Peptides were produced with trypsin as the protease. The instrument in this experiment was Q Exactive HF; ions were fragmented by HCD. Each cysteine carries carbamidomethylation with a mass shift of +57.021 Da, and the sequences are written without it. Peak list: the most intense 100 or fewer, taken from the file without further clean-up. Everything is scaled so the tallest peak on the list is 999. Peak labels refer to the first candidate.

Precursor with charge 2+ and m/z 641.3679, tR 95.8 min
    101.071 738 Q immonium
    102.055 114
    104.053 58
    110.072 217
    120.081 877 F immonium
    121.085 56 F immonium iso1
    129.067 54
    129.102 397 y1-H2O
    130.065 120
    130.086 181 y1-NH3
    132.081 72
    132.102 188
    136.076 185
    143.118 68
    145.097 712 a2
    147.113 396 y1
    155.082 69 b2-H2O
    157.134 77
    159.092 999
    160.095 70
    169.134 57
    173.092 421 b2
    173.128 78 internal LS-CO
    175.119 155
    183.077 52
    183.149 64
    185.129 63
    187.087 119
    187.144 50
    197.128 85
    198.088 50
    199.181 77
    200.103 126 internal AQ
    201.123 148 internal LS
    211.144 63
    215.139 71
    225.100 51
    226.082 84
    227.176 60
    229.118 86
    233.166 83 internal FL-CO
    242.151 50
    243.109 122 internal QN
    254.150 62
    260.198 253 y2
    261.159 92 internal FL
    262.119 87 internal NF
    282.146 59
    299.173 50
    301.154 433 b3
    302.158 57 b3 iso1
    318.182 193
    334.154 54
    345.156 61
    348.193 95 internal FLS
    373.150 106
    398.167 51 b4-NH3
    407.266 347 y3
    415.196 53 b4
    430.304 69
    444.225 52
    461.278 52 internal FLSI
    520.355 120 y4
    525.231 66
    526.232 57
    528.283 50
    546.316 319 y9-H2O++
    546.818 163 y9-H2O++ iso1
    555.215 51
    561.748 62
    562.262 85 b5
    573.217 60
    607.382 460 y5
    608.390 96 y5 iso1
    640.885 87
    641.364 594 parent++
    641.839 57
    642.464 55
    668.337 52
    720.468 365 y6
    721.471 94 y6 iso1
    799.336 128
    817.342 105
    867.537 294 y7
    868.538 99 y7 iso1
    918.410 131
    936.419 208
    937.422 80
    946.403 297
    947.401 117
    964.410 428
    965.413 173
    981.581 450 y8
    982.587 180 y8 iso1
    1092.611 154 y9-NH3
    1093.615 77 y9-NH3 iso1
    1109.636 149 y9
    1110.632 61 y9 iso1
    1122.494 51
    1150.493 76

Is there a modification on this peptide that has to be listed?
No modifications to list.

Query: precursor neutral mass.
Taking the proton mass 1.00728 off the m/z and then multiplying by 2 gives 1280.721 Da.

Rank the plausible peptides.
TAQNFLSIFLK (confidence 0.99)